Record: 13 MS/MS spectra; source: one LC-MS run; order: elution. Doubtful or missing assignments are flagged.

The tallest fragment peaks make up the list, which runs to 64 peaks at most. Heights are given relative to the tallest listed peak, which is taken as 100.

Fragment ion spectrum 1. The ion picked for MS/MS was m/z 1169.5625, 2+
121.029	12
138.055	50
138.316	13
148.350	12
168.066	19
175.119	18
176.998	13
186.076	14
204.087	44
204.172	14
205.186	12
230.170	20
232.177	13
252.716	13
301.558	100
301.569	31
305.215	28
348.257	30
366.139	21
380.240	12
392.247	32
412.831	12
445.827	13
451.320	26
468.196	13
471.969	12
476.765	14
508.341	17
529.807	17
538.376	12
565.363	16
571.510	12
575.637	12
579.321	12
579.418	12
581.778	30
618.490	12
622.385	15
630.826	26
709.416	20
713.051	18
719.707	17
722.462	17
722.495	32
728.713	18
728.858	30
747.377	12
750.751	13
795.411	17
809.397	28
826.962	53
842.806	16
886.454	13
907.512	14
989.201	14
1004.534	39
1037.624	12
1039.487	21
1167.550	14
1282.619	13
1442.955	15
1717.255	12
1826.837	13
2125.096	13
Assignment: [TMTpro]-SQSSDTEQPS[Phospho]PTSGGGK[TMTpro] (high)
Calculated mass: 2337.0983 Da | Cleavages seen: 10 of 16
Fragment annotation: b1 at 392.25, b5 at 809.40, intact tag at 305.22, y1 at 451.32, b7 at 1039.49, y5 at 709.42, y2 at 508.34, y3 at 565.36, y4 at 622.39, y7 at 907.51, b8 at 1167.55

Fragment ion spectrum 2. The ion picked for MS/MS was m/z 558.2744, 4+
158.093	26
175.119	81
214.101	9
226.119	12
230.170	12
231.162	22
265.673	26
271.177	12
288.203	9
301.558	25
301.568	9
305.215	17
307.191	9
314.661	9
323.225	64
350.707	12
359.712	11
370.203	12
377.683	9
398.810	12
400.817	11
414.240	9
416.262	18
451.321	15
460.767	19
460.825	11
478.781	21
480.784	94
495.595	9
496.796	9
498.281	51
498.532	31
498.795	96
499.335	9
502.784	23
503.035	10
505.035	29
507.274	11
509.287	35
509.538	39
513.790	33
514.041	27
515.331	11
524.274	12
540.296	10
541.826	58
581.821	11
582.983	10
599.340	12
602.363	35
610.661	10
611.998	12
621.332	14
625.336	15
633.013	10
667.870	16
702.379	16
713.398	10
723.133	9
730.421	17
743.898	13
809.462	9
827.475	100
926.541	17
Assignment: [TMTpro]-RS[Phospho]TS[Phospho]HDRVPQSVQIR (medium); [TMTpro]-RS[Phospho]T[Phospho]SHDRVPQSVQIR (very low)
The doubt is over which residue is modified.
Fragment annotation, taking the likeliest candidate: y7 at 827.48, y1 at 175.12, y9(2+) at 541.83, y5 at 602.36, b2-98(2+) at 265.67, y1-17 at 158.09, b1(2+) at 231.16, y3 at 416.26, y8 at 926.54, intact tag at 305.22, y6 at 730.42, y12-98(2+) at 702.38, y11(2+) at 667.87, y2-17 at 271.18, y10(2+) at 599.34, y4 at 515.33, y6-17 at 713.40, b2(2+) at 314.66, y2 at 288.20, y7-18 at 809.46, y7(2+) at 414.24

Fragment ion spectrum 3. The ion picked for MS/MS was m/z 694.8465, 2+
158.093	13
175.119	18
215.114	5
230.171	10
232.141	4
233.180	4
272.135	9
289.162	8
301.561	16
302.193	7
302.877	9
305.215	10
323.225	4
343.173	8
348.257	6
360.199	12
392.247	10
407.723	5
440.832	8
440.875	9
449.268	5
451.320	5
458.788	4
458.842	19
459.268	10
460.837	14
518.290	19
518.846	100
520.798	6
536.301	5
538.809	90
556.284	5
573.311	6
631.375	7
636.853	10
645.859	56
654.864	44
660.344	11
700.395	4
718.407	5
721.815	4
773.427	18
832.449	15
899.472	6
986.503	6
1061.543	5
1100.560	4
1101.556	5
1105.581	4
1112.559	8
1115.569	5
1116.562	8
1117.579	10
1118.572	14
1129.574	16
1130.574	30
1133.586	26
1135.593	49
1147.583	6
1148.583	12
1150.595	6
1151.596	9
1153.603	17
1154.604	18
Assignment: [TMTpro]-SGS[Phospho]LSNVAGGR (high)
Calculated mass: 1387.6781 Da | Cleavages seen: 10 of 10
Fragment annotation: parent-98(2+) at 645.86, b3-98 at 518.29, y8 at 773.43, y1 at 175.12, b6-98 at 832.45, y1-17 at 158.09, y4 at 360.20, y7 at 660.34, y5 at 459.27, intact tag at 305.22, b1 at 392.25, y3-17 at 272.14, y3 at 289.16, y4-17 at 343.17, b4-98 at 631.38, y10-98 at 899.47, y6 at 573.31, b5-98 at 718.41, y6-17 at 556.28, y2-17 at 215.11, b2 at 449.27, y2 at 232.14

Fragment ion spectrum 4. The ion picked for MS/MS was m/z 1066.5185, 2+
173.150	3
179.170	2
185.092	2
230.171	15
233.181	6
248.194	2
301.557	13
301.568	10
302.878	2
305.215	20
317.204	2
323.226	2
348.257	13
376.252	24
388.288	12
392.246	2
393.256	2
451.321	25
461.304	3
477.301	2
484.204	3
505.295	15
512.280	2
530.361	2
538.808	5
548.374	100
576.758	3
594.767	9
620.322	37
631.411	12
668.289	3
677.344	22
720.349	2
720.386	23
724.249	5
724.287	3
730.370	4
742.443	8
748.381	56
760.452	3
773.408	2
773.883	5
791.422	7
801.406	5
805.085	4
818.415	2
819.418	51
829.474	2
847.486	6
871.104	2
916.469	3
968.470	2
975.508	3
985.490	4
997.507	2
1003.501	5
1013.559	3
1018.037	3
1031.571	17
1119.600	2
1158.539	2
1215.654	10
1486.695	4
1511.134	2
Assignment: [TMTpro]-AEDGAAPSPSSET[Phospho]PK[TMTpro] (fairly high)
Calculated mass: 2131.0331 Da | Cleavages seen: 10 of 14
Fragment annotation: y2 at 548.37, b5 at 748.38, b6 at 819.42, b3 at 620.32, y1 at 451.32, b1 at 376.25, a5 at 720.39, b4 at 677.34, intact tag at 305.22, y7-98 at 1031.57, b2 at 505.30, a1 at 348.26, y3-98 at 631.41, y9-98 at 1215.65, a6 at 791.42, y5-98 at 847.49, b8 at 1003.50, b6-18 at 801.41, b8-18 at 985.49, b13-98 at 1486.70, b5-18 at 730.37, y4-98 at 760.45, b7 at 916.47, a8 at 975.51, int PS at 185.09, a2 at 477.30, y2-18 at 530.36

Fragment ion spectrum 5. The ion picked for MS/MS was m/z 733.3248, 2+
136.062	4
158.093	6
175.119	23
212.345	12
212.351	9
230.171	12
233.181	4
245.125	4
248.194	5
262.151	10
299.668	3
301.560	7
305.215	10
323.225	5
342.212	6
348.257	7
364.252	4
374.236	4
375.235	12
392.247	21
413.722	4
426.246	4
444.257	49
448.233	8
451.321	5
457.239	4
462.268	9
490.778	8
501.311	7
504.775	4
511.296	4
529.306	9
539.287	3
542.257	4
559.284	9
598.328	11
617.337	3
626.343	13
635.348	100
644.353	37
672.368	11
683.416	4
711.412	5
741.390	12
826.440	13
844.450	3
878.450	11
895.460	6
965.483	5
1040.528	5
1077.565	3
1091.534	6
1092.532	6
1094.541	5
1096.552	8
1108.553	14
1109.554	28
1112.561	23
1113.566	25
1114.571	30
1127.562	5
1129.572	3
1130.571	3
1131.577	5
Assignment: [TMTpro]-SHS[Phospho]LDS[Phospho]LSR (high)
Calculated mass: 1464.6336 Da | Cleavages seen: 5 of 8
Fragment annotation: y4-98 at 444.26, y1 at 175.12, b1 at 392.25, b5-98 at 826.44, y3 at 375.24, y6-98 at 672.37, b3-98 at 598.33, intact tag at 305.22, y2 at 262.15, b2 at 529.31, y5-98 at 559.28, a2 at 501.31, y1-17 at 158.09, b4-98 at 711.41, a1 at 364.25, b5-98(2+) at 413.72, y2-17 at 245.13, b2-18 at 511.30

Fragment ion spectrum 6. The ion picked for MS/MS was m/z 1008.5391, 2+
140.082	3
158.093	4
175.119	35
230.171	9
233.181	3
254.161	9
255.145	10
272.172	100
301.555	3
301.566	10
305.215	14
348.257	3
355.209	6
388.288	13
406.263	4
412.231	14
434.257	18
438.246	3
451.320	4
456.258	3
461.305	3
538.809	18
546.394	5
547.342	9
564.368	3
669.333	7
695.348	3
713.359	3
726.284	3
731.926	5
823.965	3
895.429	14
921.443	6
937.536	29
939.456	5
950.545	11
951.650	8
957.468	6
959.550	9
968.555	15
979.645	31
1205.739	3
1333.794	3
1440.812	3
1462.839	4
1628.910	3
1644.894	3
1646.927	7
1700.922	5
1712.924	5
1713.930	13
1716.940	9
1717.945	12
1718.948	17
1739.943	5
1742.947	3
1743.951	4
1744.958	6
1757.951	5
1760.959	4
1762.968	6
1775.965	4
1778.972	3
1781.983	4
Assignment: [TMTpro]-ELK[TMTpro]PEQETT[Phospho]PR (high)
Calculated mass: 2015.0586 Da | Cleavages seen: 8 of 10
Fragment annotation: y2 at 272.17, y1 at 175.12, b3 at 979.65, b1 at 434.26, intact tag at 305.22, y2-17 at 255.15, b2 at 547.34, parent-98(2+) at 959.55, y2-18 at 254.16, a3 at 951.65, b9-98 at 1646.93, y3-98 at 355.21, b7(2+) at 731.93, y8-98 at 939.46, int LK[TMTpro] at 546.39, a1 at 406.26, y1-17 at 158.09, b7 at 1462.84, b6 at 1333.79, b5 at 1205.74, y6-98 at 713.36, y4-98 at 456.26, b9-98(2+) at 823.97

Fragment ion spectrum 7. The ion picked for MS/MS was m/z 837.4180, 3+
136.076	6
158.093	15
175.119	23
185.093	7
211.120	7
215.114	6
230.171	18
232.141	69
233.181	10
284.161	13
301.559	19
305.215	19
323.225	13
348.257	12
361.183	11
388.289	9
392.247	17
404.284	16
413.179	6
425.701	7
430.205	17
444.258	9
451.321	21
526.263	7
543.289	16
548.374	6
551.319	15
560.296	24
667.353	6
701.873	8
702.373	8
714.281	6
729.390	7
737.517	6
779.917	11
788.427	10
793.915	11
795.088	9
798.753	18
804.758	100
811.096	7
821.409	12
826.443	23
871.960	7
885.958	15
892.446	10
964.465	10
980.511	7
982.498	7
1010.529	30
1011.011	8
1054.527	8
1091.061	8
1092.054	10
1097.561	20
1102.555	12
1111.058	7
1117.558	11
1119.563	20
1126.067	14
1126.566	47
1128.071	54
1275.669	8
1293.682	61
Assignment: [TMTpro]-SGGGSGGGAARPVSPSPSVLS[Phospho]EGR (high)
Calculated mass: 2509.2247 Da | Cleavages seen: 10 of 23
Fragment annotation: parent-98(3+) at 804.76, y2 at 232.14, y13-98 at 1293.68, y10-98 at 1010.53, b11(2+) at 560.30, y1 at 175.12, y8-98 at 826.44, y11-98 at 1097.56, intact tag at 305.22, b1 at 392.25, y4-98 at 430.21, y5-98 at 543.29, y1-17 at 158.09, b18(2+) at 885.96, int PVS at 284.16, b8 at 821.41, b11-17 at 1102.56, y3 at 361.18, b16(2+) at 793.92, b9 at 892.45, b22-98(2+) at 1091.06, b14(2+) isotope at 702.37, y23-98(2+) at 1011.01, b14(2+) at 701.87, int SP at 185.09, y7-98 at 729.39, y22-98(2+) at 982.50, y2-17 at 215.11

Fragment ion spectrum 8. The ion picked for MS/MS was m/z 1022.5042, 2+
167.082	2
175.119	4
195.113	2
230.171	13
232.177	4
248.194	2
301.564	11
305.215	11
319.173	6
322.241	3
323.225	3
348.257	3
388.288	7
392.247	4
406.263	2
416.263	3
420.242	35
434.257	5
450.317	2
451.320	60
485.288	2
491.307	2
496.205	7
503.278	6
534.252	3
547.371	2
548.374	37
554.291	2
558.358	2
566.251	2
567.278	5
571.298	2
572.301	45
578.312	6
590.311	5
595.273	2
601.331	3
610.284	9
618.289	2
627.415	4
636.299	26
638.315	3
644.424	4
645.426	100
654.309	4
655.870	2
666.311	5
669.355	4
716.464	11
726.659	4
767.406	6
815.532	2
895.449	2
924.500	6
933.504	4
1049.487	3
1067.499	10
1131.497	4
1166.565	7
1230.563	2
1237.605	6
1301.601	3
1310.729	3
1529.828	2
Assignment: [TMTpro]-DM[Oxidation]S[Phospho]PPEGDVAPPK[TMTpro] (high)
Calculated mass: 2042.9881 Da | Cleavages seen: 8 of 12
Fragment annotation: y3 at 645.43, y1 at 451.32, y2 at 548.37, b1 at 420.24, b3-98 at 636.30, intact tag at 305.22, y4 at 716.46, int PPEGD at 496.21, b2-64 at 503.28, b2 at 567.28, a1 at 392.25, y3-18 at 627.42, b8-98 at 1131.50, y10 at 1310.73, b10-98 at 1301.60, y5 at 815.53, y7-18(2+) at 485.29, int PPEGDV at 595.27, b9-98 at 1230.56, y10(2+) at 655.87, int PP at 195.11

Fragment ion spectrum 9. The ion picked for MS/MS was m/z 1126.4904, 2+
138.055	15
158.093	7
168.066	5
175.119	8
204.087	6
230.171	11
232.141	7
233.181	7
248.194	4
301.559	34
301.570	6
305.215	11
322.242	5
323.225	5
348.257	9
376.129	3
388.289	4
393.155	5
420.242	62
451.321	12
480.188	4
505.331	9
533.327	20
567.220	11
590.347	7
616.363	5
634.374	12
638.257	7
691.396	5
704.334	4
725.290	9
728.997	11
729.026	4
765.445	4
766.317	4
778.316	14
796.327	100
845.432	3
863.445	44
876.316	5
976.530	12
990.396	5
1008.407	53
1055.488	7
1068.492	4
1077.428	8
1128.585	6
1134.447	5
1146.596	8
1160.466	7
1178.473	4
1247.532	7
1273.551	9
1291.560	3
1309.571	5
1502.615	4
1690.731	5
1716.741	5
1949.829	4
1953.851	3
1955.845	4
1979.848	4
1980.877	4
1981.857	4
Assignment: [+304.2071]-DLTGGDLTS[+79.9663]PDASASSC[+58.0055]GR (fairly high)
Fragment annotation: y8 at 796.33, b1 at 420.24, y10 at 1008.41, b6 at 863.45, b2 at 533.33, y8-18 at 778.32, b3 at 634.37, b7 at 976.53, intact tag at 305.22, y5 at 567.22, y7 at 725.29, a2 at 505.33, b9-98 at 1146.60, y1 at 175.12, y11-98 at 1077.43, y1-17 at 158.09, y2 at 232.14, y6 at 638.26, b4 at 691.40, y10-18 at 990.40, y3 at 393.16, b3-18 at 616.36, y12-98 at 1178.47, y4 at 480.19, y13-98 at 1291.56, y3-17 at 376.13, b6-18 at 845.43

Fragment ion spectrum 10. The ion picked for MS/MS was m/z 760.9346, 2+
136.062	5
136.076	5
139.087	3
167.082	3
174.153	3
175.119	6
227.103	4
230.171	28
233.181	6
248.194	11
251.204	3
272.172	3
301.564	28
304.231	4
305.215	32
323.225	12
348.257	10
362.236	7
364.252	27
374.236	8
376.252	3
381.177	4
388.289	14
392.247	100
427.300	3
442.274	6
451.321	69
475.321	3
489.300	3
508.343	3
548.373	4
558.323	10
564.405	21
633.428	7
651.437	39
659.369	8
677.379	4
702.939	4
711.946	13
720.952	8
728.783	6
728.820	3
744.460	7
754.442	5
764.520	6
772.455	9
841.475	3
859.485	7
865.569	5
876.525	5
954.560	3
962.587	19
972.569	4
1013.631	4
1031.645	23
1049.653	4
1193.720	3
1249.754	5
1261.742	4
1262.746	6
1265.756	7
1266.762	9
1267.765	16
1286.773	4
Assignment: [TMTpro]-SPS[Phospho]TISLK[TMTpro] (high)
Calculated mass: 1519.8508 Da | Cleavages seen: 7 of 7
Fragment annotation: b1 at 392.25, y1 at 451.32, y3 at 651.44, intact tag at 305.22, a1 at 364.25, y7-98 at 1031.65, y2 at 564.41, parent-98(2+) at 711.95, b3-98 at 558.32, b5-98 at 772.46, b4-98 at 659.37, y3-18 at 633.43, b6-98 at 859.49, y4 at 764.52, y5 at 865.57, b7-98 at 972.57, b2 at 489.30

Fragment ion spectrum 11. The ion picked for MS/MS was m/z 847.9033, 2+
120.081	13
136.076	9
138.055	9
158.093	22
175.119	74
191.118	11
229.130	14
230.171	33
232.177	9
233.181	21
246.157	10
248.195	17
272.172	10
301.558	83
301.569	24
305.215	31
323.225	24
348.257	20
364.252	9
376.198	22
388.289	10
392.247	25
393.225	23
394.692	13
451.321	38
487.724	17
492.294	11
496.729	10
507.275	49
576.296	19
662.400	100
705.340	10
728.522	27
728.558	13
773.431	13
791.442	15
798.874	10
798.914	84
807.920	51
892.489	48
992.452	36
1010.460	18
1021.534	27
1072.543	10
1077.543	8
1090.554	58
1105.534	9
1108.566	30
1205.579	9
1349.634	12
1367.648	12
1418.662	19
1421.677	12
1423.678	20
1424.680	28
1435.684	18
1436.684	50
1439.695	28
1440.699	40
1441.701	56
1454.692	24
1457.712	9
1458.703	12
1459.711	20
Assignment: [TMTpro]-SDS[Phospho]ETEGLVFAR (high)
Calculated mass: 1693.7885 Da | Cleavages seen: 10 of 11
Fragment annotation: y6 at 662.40, parent-98(2+) at 798.91, y1 at 175.12, y10-98 at 1090.55, b2 at 507.28, y8 at 892.49, b7-98 at 992.45, intact tag at 305.22, y9 at 1021.53, b1 at 392.25, y3 at 393.23, y3-17 at 376.20, y1-17 at 158.09, b3-98 at 576.30, y7 at 791.44, y2-17 at 229.13, y7-18 at 773.43, immonium F at 120.08, y4 at 492.29, y2 at 246.16, b4-98 at 705.34, a1 at 364.25, y11-98 at 1205.58, b8-98 at 1105.53

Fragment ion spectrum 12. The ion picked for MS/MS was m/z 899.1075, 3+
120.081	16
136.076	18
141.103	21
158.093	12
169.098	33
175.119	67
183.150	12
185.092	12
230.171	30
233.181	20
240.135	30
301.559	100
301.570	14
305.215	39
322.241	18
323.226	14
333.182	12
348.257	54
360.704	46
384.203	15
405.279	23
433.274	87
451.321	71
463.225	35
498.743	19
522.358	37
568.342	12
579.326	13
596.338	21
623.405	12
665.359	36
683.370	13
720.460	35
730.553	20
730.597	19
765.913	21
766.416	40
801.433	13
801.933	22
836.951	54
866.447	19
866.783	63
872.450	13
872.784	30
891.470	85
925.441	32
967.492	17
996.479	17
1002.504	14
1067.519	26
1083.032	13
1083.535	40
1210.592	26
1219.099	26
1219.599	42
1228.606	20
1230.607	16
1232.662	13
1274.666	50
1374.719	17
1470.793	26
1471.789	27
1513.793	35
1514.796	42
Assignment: [TMTpro]-QYS[Phospho]MEAAPAAPFRPSQGFLSR (fairly high)
Calculated mass: 2694.2950 Da | Cleavages seen: 8 of 20
Fragment annotation: b1 at 433.27, y8 at 891.47, y1 at 175.12, y16(2+) at 836.95, y11-17 at 1274.67, y14-17 isotope at 1514.80, intact tag at 305.22, b3-98 at 665.36, y14-17 at 1513.79, b5-98 at 925.44, int AAP at 240.14, b7-98 at 1067.52, a1 at 405.28, y15(2+) isotope at 801.93, y14(2+) at 765.91, b2 at 596.34, parent-98(3+) at 866.45, immonium Y at 136.08, b6-98 at 996.48, immonium F at 120.08, y5 at 579.33, y15(2+) at 801.43, y20-98(2+) at 1083.03, y1-17 at 158.09, a2 at 568.34

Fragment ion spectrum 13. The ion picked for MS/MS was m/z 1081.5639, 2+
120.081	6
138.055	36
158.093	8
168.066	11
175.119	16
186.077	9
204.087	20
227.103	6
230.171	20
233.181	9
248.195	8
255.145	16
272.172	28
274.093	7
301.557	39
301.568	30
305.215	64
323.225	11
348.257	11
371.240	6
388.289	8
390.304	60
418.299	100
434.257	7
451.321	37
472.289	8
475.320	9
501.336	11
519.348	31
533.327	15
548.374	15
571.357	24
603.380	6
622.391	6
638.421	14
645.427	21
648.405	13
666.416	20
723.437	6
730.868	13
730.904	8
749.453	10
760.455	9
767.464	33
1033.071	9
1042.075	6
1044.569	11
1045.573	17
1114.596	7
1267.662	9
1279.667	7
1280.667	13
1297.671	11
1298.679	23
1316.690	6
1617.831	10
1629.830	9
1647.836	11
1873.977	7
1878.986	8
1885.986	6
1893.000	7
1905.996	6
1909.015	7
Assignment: [TMTpro]-ITFTPSS[Phospho]GISSEVTVPR (low); [TMTpro]-ITFTPS[Phospho]SGISSEVTVPR (low)
The doubt is over which residue is modified.
Fragment annotation, taking the likeliest candidate: b1 at 418.30, intact tag at 305.22, a1 at 390.30, b4 at 767.46, b2 at 519.35, y2 at 272.17, y5 at 571.36, b3 at 666.42, y2-17 at 255.15, y1 at 175.12, a3 at 638.42, b3-18 at 648.41, y10 at 1044.57, b2-18 at 501.34, y13-98 at 1297.67, b4-18 at 749.45, y4 at 472.29, y1-17 at 158.09, y3 at 371.24, immonium F at 120.08

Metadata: The sample was prepared from Mus musculus. Brains lysed, digested, labeled with 16 TMT tags and pooled; basic pH RP fractionation, 95% phosphopeptide enrichment and 5% whole proteome; nano-LC 2.5 h (proteome) or 4 h (phospho) gradient on Q Exactive HF. Recorded for this sample: material: brain. The proteins had been digested by trypsin. The spectra come from Q Exactive HF, and fragmentation was by HCD.